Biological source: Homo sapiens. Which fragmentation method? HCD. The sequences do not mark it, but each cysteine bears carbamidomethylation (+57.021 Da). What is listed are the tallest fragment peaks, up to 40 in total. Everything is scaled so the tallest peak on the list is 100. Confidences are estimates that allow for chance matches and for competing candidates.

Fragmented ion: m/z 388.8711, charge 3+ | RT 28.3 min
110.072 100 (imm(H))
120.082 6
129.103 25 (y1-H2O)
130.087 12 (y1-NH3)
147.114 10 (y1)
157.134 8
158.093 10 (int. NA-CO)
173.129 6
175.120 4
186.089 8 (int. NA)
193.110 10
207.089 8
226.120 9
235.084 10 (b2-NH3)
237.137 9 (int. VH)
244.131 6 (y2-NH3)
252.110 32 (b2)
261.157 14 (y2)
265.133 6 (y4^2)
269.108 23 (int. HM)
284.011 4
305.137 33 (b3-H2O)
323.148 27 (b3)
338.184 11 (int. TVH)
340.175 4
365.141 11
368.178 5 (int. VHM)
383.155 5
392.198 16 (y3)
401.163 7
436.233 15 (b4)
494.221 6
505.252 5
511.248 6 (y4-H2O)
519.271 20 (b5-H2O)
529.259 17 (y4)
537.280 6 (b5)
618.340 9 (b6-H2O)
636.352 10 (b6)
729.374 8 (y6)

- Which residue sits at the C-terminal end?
  Lysine, symbol K.

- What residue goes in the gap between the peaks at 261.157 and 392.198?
  The separation is 131.041, consistent with methionine (M) at residue mass 131.040.

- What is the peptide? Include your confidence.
  HNAITVHMNK
Assignment confidence: very strong

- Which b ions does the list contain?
  b2, b3, b4, b5 and b6.

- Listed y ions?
  y1, y2, y3, y4 and y6.